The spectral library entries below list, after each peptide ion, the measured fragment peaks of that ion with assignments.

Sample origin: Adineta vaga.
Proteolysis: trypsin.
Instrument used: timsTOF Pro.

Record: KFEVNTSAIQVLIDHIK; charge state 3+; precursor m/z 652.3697
253.090 5, 341.220 7 "internal IQV", 366.179 16 "internal IDH", 377.186 5, 385.695 18
394.700 13 "b7-H2O^2", 397.256 17 "y3", 403.705 5 "b7^2", 405.215 9 "b3", 419.263 6 "y7^2"
430.222 5 "b8-H2O^2", 430.721 9, 451.267 7, 474.290 9 "y8-H2O^2", 474.779 12 "y8-NH3^2"
479.259 17 "internal LIDH", 483.293 7 "y8^2", 494.272 5 "y4-H2O", 495.764 7 "b9^2", 497.300 5
504.284 7 "b4", 512.281 33 "y4", 513.292 8, 550.338 6, 559.795 10 "b10^2"
578.330 12, 592.346 15, 597.805 4, 609.331 8 "b11^2", 618.323 14 "b5"
619.336 7, 625.367 69 "y5", 675.343 5, 678.389 7, 689.359 13
691.412 6, 696.404 8, 701.360 12 "b6-H2O", 706.385 8, 706.461 6
719.372 15 "b6", 738.452 91 "y6", 739.421 5, 788.395 21 "b7-H2O", 789.388 17 "b7-NH3"
806.404 25 "b7", 819.492 10, 820.474 4, 837.517 100 "y7", 841.417 4
842.402 6, 849.447 5 "a8", 859.431 24 "b8-H2O", 877.439 97 "b8", 913.446 6
914.510 6, 947.562 5 "y8-H2O", 948.551 36 "y8-NH3", 962.537 5 "a9", 965.576 45 "y8"
990.526 43 "b9", 1078.666 6 "y9", 1079.661 11, 1118.587 23 "b10"
Posterior probability: 0.99

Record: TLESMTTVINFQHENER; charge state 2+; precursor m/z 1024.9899
277.141 15, 395.191 17, 398.254 14, 413.207 12 "b4-H2O", 418.206 30 "y3"
420.217 12, 432.218 11, 433.225 15, 449.178 14, 477.209 10
487.267 12, 499.246 11, 516.245 11, 520.212 11, 544.248 19 "b5-H2O"
547.249 19 "y4", 562.251 20 "b5", 587.251 10, 589.337 14, 617.311 10
628.277 11, 636.322 11, 646.297 15, 657.374 11, 684.308 48 "y5"
693.844 12 "y11^2", 694.345 24, 716.368 13, 728.332 24, 732.325 10
746.334 43 "b7-H2O", 756.378 11, 757.422 10, 794.352 11 "y6-H2O", 809.899 11 "y13^2"
810.387 11, 812.366 45 "y6", 845.399 22 "b8-H2O", 853.408 48 "y14^2", 863.411 15 "b8"
897.421 11, 900.413 17, 917.924 40 "y15^2", 924.444 14, 959.162 10
959.438 37 "y7", 976.499 18 "b9", 994.981 13, 1001.479 13, 1015.985 12 "parent-H2O^2"
1016.484 41 "parent-NH3^2", 1026.630 10, 1027.011 24, 1073.478 100 "y8", 1091.567 12
1186.560 50 "y9", 1187.567 69 "y9 M+1", 1198.531 10, 1285.623 11 "y10", 1285.646 10
1386.684 27 "y11", 1387.682 27 "y11 M+1", 1487.741 10 "y12", 1488.727 18
Posterior probability: 0.99

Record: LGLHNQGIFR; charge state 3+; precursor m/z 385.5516
223.153 4, 245.153 4, 252.111 4 "internal HN", 290.164 11, 298.131 6
305.162 13 "y2-NH3", 308.175 20 "internal GLH", 322.188 9 "y2", 337.642 7, 345.222 4
378.199 4, 387.271 5, 393.261 11, 394.220 8, 400.235 4
406.217 5, 416.730 6, 419.713 6, 422.214 6 "internal GLHN", 427.720 6 "y7-NH3^2"
428.248 5, 428.278 4, 435.275 7 "y3", 436.234 11 "y7^2", 436.733 15
437.229 15, 437.270 6, 458.237 7, 475.812 6, 483.968 5
492.293 37 "y4", 495.253 13, 497.290 4, 498.197 4, 499.274 4
503.768 7, 512.272 5, 513.771 6, 523.286 5, 529.213 4
533.249 5, 562.282 6, 565.357 5, 571.335 5, 572.263 11
586.286 4, 590.262 5, 599.268 4, 603.326 29 "y5-NH3", 610.356 5
620.335 6, 620.353 35 "y5", 631.346 7, 650.330 5, 672.359 4
699.355 12, 717.366 42 "y6-NH3", 718.352 4, 730.375 5, 734.397 100 "y6"
735.328 4, 735.371 6, 745.369 7, 871.450 22 "y7"
Posterior probability: 0.99